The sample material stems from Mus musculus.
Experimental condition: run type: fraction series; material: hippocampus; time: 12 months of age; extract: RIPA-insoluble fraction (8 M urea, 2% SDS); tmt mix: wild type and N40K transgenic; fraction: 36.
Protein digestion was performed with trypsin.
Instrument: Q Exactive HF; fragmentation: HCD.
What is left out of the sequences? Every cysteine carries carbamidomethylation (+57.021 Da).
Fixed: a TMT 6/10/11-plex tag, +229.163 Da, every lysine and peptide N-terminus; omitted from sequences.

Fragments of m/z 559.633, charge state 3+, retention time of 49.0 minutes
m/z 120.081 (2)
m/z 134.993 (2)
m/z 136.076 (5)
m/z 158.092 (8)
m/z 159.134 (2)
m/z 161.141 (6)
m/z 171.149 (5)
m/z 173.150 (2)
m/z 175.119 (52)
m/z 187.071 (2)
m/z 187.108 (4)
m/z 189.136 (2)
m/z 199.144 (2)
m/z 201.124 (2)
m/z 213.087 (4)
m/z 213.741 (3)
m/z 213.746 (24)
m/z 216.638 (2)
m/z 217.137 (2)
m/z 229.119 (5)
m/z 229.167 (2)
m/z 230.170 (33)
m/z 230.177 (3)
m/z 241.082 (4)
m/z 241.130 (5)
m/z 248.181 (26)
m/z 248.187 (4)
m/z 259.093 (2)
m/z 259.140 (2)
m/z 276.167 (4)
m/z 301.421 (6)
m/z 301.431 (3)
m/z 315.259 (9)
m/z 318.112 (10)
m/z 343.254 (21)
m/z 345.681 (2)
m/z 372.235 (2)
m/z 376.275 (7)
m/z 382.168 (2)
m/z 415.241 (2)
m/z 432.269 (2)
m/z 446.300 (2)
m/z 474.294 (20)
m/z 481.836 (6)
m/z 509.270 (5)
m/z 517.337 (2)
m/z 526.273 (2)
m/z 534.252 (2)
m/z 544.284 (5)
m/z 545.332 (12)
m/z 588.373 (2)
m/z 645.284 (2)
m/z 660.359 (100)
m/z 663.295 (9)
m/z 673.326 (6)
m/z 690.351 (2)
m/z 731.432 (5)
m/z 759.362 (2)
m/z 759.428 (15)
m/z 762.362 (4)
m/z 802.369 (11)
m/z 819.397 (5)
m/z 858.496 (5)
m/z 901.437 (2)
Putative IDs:
  LMADVVEEETRR [very high]
Monoisotopic mass: 1675.8766 Da
Explained intensity: 70%
Protein: mRNA-decapping enzyme 1A (Dcp1a, Q91YD3)
Position in protein: 141-152
Order not shown by the fragments: T10-R11
Peak annotations:
  175.119 y1
  432.269 y3
  216.638 y3++
  690.351 y5
  345.681 y5++
  819.397 y6
  509.270 y8++
  343.254 b1
  474.294 b2
  545.332 b3
  660.359 b4
  759.428 b5
  858.496 b6
  158.092 y1-NH3
  415.241 y3-NH3
  544.284 y4-NH3
  673.326 y5-NH3
  802.369 y6-NH3
  901.437 y7-NH3
  315.259 a1
  446.300 a2
  517.337 a3
  731.432 a5
  171.149 int(VV-CO)
  187.071 int(AD)
  199.144 int(VV)
  201.124 int(VE-CO)
  229.119 int(VE)
  241.082 int(EE-H2O)
  259.093 int(EE)
  318.112 int(MAD)
  230.170 intact tag